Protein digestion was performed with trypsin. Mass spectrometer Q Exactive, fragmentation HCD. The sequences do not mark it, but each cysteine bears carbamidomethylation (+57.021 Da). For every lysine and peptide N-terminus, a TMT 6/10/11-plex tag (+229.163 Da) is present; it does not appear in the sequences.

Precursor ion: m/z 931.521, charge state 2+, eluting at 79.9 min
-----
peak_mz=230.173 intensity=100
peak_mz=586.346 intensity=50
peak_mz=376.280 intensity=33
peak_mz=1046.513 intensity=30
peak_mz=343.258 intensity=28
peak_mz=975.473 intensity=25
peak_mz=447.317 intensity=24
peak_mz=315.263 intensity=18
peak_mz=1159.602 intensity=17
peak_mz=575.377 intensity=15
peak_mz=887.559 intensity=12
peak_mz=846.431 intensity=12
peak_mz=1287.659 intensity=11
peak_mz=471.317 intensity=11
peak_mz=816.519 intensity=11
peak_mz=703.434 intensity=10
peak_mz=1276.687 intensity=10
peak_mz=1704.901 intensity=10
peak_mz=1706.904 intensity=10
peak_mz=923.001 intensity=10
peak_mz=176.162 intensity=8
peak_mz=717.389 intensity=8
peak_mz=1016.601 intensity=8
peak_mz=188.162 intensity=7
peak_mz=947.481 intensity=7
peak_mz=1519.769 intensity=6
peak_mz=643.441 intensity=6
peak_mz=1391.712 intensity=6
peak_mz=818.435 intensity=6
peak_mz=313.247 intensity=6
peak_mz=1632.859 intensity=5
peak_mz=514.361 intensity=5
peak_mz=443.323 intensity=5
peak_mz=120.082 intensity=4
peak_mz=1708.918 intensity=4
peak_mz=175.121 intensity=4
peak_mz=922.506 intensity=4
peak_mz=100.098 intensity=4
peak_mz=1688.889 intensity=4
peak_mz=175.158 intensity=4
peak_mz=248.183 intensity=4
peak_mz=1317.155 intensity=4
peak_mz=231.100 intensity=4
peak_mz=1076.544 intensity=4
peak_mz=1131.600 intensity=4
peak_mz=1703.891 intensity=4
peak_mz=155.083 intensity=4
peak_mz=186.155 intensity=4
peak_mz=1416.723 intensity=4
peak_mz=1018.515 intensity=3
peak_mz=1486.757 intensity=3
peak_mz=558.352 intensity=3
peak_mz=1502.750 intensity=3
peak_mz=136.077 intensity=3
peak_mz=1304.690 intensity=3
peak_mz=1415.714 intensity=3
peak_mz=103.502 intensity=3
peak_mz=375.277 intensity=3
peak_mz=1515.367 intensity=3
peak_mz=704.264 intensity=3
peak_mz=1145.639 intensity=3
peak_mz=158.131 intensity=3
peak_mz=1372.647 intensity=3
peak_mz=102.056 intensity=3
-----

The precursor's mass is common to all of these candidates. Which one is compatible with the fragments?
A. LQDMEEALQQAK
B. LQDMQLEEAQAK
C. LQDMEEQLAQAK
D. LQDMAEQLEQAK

Candidate A. Matched b and y ions stand at 22 for A, 14 for B, 18 for C and 14 for D.

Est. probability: 0.99
Assignments: 230.173 [whole tag], 586.346 [b3], 376.280 [y1], 1046.513 [b7], 343.258 [b1], 975.473 [b6], 447.317 [y2], 315.263 [a1], 1159.602 [b8], 575.377 [y3], 887.559 [y6], 846.431 [b5], 1287.659 [b9], 471.317 [b2], 816.519 [y5], 703.434 [y4], 1276.687 [y9], 923.001 [precursor-17(2+)], 717.389 [b4], 1016.601 [y7], 947.481 [a6], 1519.769 [y11], 1391.712 [y10], 818.435 [a5], 443.323 [a2], 922.506 [precursor-18(2+)], 1131.600 [a8], 1416.723 [b10 isotope], 1018.515 [a7], 1486.757 [b11], 558.352 [a3], 1502.750 [y11-17], 1415.714 [b10], 1145.639 [y8], 102.056 [immonium E]